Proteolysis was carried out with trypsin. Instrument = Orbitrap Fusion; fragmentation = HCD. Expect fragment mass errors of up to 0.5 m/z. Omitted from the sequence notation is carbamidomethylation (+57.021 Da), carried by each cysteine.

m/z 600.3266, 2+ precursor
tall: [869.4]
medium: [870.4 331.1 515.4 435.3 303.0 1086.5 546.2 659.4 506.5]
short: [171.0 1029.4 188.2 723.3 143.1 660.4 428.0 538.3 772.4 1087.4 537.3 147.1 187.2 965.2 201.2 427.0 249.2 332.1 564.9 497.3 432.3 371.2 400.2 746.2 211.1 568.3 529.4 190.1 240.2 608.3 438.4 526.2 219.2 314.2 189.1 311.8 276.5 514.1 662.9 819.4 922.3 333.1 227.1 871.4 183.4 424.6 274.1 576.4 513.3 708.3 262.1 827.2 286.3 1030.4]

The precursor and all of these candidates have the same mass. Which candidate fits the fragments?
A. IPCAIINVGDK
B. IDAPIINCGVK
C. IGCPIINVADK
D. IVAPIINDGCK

IGCPIINVADK, option C.

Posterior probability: 0.99
What each peak is: y(1)+ +K at 147.1, y(2)+ +D at 262.1, y(3)+ +A at 333.1, y(4)+ +V at 432.3, y(5)+ +N at 546.2, y(6)+ +I at 659.4, y(7)+ +I at 772.4, y(8)+ +P at 869.4, y(8)++ at 435.3, y(9)+ +C at 1029.4, y(9)++ at 515.4, y(10)+ +G at 1086.5, b(2)+ +IG at 171.0, b(3)+ +C at 331.1, y(9)-H2O++ at 506.5, a(2)+ at 143.1, a(3)+ at 303.0, a(4)+ at 400.2, a(5)+ at 513.3, y(6)+ isotope at 660.4, y(8)+ isotope at 870.4, y(9)+ isotope at 1030.4, y(10)+ isotope at 1087.4